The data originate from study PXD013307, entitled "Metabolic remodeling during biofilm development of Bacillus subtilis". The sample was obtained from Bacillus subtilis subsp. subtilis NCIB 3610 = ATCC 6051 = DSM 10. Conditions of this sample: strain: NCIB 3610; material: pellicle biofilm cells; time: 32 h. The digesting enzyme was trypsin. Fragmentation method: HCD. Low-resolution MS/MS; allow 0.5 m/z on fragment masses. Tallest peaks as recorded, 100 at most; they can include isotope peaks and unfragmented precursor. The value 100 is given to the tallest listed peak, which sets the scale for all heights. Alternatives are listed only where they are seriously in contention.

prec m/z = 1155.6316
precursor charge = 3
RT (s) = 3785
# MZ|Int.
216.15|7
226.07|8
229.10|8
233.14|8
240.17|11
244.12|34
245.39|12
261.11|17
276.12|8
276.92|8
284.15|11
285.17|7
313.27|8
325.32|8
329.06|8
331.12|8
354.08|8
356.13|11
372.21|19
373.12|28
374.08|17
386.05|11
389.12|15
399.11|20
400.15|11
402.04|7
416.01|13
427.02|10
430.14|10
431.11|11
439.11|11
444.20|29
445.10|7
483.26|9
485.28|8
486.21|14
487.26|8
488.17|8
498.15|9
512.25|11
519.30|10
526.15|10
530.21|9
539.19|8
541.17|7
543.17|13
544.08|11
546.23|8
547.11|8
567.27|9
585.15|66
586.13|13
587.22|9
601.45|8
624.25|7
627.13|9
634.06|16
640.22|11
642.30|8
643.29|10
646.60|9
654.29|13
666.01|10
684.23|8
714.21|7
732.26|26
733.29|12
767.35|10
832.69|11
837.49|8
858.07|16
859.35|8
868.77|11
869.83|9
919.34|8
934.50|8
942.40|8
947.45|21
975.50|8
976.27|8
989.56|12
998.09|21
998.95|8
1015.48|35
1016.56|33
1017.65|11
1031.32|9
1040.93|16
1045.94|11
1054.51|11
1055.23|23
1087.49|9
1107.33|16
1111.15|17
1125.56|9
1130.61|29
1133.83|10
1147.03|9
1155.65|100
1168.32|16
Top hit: KSDIPLLTQHFLSNSGQQLLIDPSVFPVLEK via the M+1 peak
Estimated probability: 35%
Also possible: KSDIPLLTQHFLSN[Deamidated]SGQQLLIDPSVFPVLEK (confidence 30%); KSDIPLLTQHFLSNSGQ[Deamidated]QLLIDPSVFPVLEK (confidence 20%)
Precursor neutral mass: 3463.873 Da (M+1 peak)
Peaks accounted for, assuming the first: 216.15: b2; 276.12: y2; 331.12: b3; 389.12: y3; 444.20: b4; 445.10: b4 13C; 541.17: b5; 567.27: b10(2+) or y5-H2O; 585.15: y5; 586.13: y5 13C; 654.29: b6; 732.26: y6; 733.29: y6 13C; 767.35: b7; 998.09: b18(2+); 1015.48: y9; 1054.51: b19(2+); 1111.15: b20(2+); 1130.61: y10